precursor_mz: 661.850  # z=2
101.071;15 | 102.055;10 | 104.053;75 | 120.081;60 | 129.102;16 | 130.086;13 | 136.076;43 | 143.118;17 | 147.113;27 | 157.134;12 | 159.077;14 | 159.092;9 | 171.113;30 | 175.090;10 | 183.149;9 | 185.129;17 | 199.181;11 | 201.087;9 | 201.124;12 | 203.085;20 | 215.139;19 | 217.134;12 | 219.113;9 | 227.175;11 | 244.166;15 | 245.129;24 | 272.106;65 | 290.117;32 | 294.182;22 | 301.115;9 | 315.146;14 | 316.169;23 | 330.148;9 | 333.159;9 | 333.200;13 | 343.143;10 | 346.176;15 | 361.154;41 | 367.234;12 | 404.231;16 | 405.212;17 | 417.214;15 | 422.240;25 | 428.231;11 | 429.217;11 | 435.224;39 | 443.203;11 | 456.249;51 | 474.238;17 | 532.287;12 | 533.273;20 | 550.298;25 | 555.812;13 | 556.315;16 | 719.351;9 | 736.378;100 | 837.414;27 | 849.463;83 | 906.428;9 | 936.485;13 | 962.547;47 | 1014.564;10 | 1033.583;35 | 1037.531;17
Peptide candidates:
* GTMALIWQQFK (high, 99%)
Modifications: none; Molecular formula: C62H95N15O15S; Calculated mass: 1321.6853 Da; Intensity explained: 67%; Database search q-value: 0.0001; Protein: Sll0023 protein (sll0023, Q55658); Location: 313-323; Order not fixed by the main ion series: G1-T2
Interpreted peaks: 147.113 y1, 294.182 y2, 422.240 y3, 550.298 y4, 736.378 y5, 849.463 y6, 962.547 y7, 1033.583 y8, 159.077 b2, 290.117 b3, 361.154 b4, 474.238 b5, 129.102 y1-18, 130.086 y1-17, 404.231 y3-18, 405.212 y3-17, 532.287 y4-18, 533.273 y4-17, 719.351 y5-17, 272.106 b3-18, 343.143 b4-18, 333.159 a4, 157.134 int AL-28, 175.090 int MA-28, 185.129 int AL, 199.181 int LI-28, 203.085 int MA, 227.175 int LI, 315.146 int WQ, 316.169 int MAL, 417.214 int TMAL, 428.231 int IWQ, 443.203 int WQQ, 101.071 Q immonium, 104.053 M immonium, 120.081 F immonium, 159.092 W immonium

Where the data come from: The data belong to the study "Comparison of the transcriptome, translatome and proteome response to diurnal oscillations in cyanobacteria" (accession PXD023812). Taxonomy: Synechocystis sp. PCC 6803 substr. GT-I. Sample conditions: strain: PCC 6803 substrain GT-I; material: cells; medium: BG-11; setting: turbidostat photobioreactor, artificial day-night light regime, 7% CO2. Proteins were digested with trypsin. The instrument in this experiment was Q Exactive HF; ions were fragmented by HCD.